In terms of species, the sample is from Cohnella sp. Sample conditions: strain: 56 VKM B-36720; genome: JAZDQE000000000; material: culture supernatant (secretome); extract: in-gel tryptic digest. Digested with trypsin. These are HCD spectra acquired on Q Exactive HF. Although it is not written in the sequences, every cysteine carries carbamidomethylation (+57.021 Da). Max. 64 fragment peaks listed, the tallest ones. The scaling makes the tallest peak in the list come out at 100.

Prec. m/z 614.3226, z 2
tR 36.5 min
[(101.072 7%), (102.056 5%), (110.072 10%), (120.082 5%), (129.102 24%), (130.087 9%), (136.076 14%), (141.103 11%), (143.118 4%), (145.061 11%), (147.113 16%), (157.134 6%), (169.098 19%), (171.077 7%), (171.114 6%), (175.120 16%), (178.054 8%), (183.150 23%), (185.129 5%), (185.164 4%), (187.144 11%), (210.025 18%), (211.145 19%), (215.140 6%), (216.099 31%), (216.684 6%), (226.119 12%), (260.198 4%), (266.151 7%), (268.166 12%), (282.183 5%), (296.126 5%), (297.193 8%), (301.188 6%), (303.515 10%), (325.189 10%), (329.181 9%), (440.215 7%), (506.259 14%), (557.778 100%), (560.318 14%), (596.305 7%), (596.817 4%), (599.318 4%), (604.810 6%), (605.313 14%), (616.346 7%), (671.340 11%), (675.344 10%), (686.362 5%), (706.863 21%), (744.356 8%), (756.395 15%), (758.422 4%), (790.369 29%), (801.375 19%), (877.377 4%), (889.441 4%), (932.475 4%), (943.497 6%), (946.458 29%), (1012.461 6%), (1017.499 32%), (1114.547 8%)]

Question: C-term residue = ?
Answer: Arginine (R)

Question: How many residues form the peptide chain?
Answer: The peptide has 12 residues.

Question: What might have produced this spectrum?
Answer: IPAGVDDGSQLR (0.99)

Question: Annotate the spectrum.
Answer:
immonium Q	101.072
y1	175.120
a2	183.150
b2	211.145
int PAG	226.119
b3	282.183
int PAGV	325.189
int SQL	329.181
int PAGVD	440.215
y11++	557.778
y5	560.318
precursor-H2O++	605.313
y6	675.344
y7	790.369
y8	889.441
y9	946.458
y10	1017.499
y11	1114.547

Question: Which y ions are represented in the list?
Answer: y1, y5, y6, y7, y8, y9, y10 and y11.

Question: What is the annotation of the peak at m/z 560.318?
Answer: The annotation at m/z 560.318 is y5, which stands for the last 5 residues (GSQLR), charge 1+.

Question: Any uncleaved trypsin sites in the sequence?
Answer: It has none.

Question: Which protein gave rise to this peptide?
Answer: Chaperone protein DnaJ (dnaJ, A0ABT6TK62, Cohnella hashimotonis), residues 218 to 229.